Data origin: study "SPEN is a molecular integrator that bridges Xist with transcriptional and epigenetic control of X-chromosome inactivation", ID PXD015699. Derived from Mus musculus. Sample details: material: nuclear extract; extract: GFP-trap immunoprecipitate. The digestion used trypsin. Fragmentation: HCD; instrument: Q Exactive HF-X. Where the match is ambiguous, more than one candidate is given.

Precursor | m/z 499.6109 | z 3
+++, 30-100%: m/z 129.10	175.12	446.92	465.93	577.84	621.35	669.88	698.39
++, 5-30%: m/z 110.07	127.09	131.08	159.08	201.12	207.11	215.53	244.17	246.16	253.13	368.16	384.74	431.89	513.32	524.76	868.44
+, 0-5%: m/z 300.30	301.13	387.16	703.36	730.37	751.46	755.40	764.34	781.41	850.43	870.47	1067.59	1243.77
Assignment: TGPSEEKPNRLIR, near certain
Modifications: none
Molecular formula: C63H109N21O21
Theoretical neutral mass: 1495.8107 Da
Explained intensity: 68%
Bonds covered: 7 of 12
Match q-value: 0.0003
Organism: Mus musculus
Order not shown by the fragments: E6-K7, P8-I12
Marked peaks:
ion	m/z
a2	131.08
b2	159.08
y1	175.12
y6++	384.74
y11+++	446.92
y12+++	465.93
y8++	513.32
y9++	577.84
y10++	621.35
y11++	669.88
y12++	698.39
y6-NH3	751.46